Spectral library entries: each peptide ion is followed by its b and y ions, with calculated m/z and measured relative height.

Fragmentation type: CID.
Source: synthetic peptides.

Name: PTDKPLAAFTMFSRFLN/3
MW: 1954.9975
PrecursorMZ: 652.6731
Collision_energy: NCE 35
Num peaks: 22
246.145 2 y2
393.213 2 y3
442.230 1 b4
457.731 2 y7²⁺
471.258 3 b9²⁺
508.255 3 y8²⁺
521.782 8 b10²⁺
549.314 5 y4
587.302 10 b11²⁺
617.308 1 y10²⁺
636.346 10 y5
704.352 4 b13²⁺
723.404 1 b7
782.403 18 b14²⁺
783.415 25 y6
794.441 3 b8
855.937 36 b15²⁺
912.479 100 b16²⁺
914.455 8 y7
941.509 2 b9
1015.503 2 y8
1042.557 1 b10

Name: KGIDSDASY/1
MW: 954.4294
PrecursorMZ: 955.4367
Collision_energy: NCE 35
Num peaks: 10
299.208 5 b3
414.235 43 b4
501.267 11 b5
542.209 2 y5
616.294 76 b6
657.236 6 y6
687.331 82 b7
770.320 3 y7
774.363 100 b8
827.342 17 y8

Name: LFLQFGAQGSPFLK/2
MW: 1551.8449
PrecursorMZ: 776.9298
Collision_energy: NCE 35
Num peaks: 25
260.197 5 y2
261.160 15 b2
374.244 8 b3
407.265 2 y3
502.302 12 b4
504.318 77 y4
526.282 2 y10²⁺
590.311 10 y11²⁺
591.350 21 y5
646.854 60 y12²⁺
648.372 58 y6
649.371 39 b5
706.392 6 b6
720.388 5 y13²⁺
847.467 21 y8
904.489 100 y9
905.488 60 b8
962.509 12 b9
1049.542 43 b10
1051.557 94 y10
1146.594 2 b11
1179.616 26 y11
1292.700 11 y12
1293.663 12 b12
1406.747 14 b13

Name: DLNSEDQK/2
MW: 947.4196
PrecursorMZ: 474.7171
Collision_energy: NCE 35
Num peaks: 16
147.113 7 y1
229.118 32 b2
260.124 2 y4²⁺
275.171 9 y2
303.640 3 y5²⁺
343.161 9 b3
360.662 10 y6²⁺
390.198 8 y3
417.204 11 y7²⁺
430.193 8 b4
519.241 9 y4
559.236 7 b5
606.273 35 y5
674.263 10 b6
720.316 100 y6
802.321 6 b7

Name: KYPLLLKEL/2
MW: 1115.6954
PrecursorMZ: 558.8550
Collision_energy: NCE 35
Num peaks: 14
261.145 3 y2
292.166 20 b2
389.218 14 b3
413.276 11 y7²⁺
428.786 2 b7²⁺
493.308 38 b8²⁺
494.808 18 y8²⁺
502.302 27 b4
615.408 15 y5
728.492 21 y6
825.544 100 y7
856.565 22 b7
985.608 2 b8
988.608 29 y8

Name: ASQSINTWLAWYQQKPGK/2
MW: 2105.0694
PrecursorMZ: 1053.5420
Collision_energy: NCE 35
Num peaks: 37
301.187 9 y3
374.167 2 b4
429.282 14 y4
487.251 5 b5
557.341 7 y5
601.294 3 b6
609.835 5 y10²⁺
685.399 10 y6
702.342 12 b7
702.875 5 y11²⁺
753.399 7 y12²⁺
810.420 10 y13²⁺
848.462 45 y7
866.962 12 y14²⁺
888.421 10 b8
903.452 9 b15²⁺
910.478 9 y15²⁺
951.979 5 b16²⁺
974.507 19 y16²⁺
980.489 24 b17²⁺
1001.505 17 b9
1018.023 26 y17²⁺
1034.542 100 y8
1072.542 3 b10
1105.579 69 y9
1218.663 52 y10
1258.621 5 b11
1404.742 45 y11
1421.685 12 b12
1505.790 19 y12
1549.743 9 b13
1619.833 31 y13
1677.802 7 b14
1732.917 5 y14
1805.897 19 b15
1819.949 5 y15
1959.971 3 b17

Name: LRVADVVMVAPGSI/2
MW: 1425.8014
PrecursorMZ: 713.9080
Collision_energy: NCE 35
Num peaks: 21
219.134 2 y2
369.261 2 b3
373.208 57 y4
440.298 2 b4
444.245 56 y5
492.289 2 b9²⁺
527.807 2 b10²⁺
543.314 3 y6
555.325 3 b5
576.334 1 b11²⁺
604.845 4 b12²⁺
648.361 21 b13²⁺
654.393 6 b6
657.366 3 y13²⁺
674.354 9 y7
753.462 14 b7
773.423 7 y8
884.502 10 b8
983.571 89 b9
1054.608 100 b10
1208.682 1 b12

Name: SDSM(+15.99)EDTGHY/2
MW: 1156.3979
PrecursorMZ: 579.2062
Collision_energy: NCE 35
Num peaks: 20
182.081 2 y1
203.066 7 b2
290.098 4 b3
296.622 1 y5²⁺
319.140 6 y2
376.162 16 y3
434.661 4 y7²⁺
437.134 9 b4
477.209 28 y4
478.177 100 y8²⁺
488.669 13 b9²⁺
535.690 6 y9²⁺
566.176 10 b5
592.236 27 y5
681.203 10 b6
721.279 36 y6
782.251 7 b7
868.314 12 y7
955.346 21 y8
976.331 4 b9

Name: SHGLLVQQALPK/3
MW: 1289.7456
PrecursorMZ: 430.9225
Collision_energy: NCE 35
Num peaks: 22
147.113 3 y1
244.166 61 y2
254.648 2 b5²⁺
278.676 6 y5²⁺
282.120 9 b3
304.182 49 b6²⁺
342.706 50 y6²⁺
357.250 23 y3
368.211 64 b7²⁺
392.240 18 y7²⁺
395.204 3 b4
467.759 56 b9²⁺
508.288 43 b5
524.301 100 b10²⁺
533.835 1 y10²⁺
556.345 64 y5
572.827 9 b11²⁺
607.356 37 b6
684.404 47 y6
735.415 4 b7
783.472 1 y7
934.510 3 b9

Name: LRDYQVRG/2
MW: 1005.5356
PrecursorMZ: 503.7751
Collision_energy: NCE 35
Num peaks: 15
232.140 6 y2
270.192 25 b2
331.209 11 y3
338.674 6 b5²⁺
369.182 2 y6²⁺
385.219 66 b3
388.208 4 b6²⁺
447.233 27 y7²⁺
459.267 16 y4
466.259 86 b7²⁺
548.283 11 b4
622.331 100 y5
676.341 45 b5
737.358 100 y6
775.410 42 b6

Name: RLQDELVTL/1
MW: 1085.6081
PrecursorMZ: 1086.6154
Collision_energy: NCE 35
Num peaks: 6
398.251 7 b3
513.278 100 b4
642.321 24 b5
755.405 8 b6
854.473 14 b7
955.521 12 b8

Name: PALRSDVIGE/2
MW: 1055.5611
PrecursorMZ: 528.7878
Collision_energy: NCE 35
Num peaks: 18
169.097 1 b2
205.082 31 y2
318.166 14 y3
320.674 9 b6²⁺
370.208 17 b7²⁺
417.234 4 y4
426.751 43 b8²⁺
438.282 6 b4
444.743 3 y8²⁺
455.261 19 b9²⁺
619.293 1 y6
640.341 9 b6
739.410 82 b7
775.394 3 y7
852.494 100 b8
888.479 9 y8
909.515 20 b9
959.516 3 y9

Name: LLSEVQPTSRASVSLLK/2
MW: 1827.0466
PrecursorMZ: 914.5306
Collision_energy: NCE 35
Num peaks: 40
260.197 2 y2
314.207 2 b3
373.281 3 y3
443.250 5 b4
460.313 16 y4
531.319 2 y10²⁺
542.318 7 b5
559.381 6 y5
579.846 5 y11²⁺
591.828 3 b11²⁺
635.344 12 b12²⁺
643.875 9 y12²⁺
646.413 6 y6
670.377 15 b6
684.878 9 b13²⁺
693.409 19 y13²⁺
717.451 10 y7
728.394 12 b14²⁺
757.930 8 y14²⁺
767.430 4 b7
784.936 3 b15²⁺
801.446 36 y15²⁺
841.478 10 b16²⁺
857.989 10 y16²⁺
868.477 3 b8
873.552 12 y8
955.509 2 b9
960.584 5 y9
1061.631 5 y10
1111.611 7 b10
1158.684 100 y11
1182.648 7 b11
1269.680 22 b12
1286.743 26 y12
1368.748 31 b13
1385.811 10 y13
1455.780 12 b14
1568.864 31 b15
1601.886 3 y15
1681.948 16 b16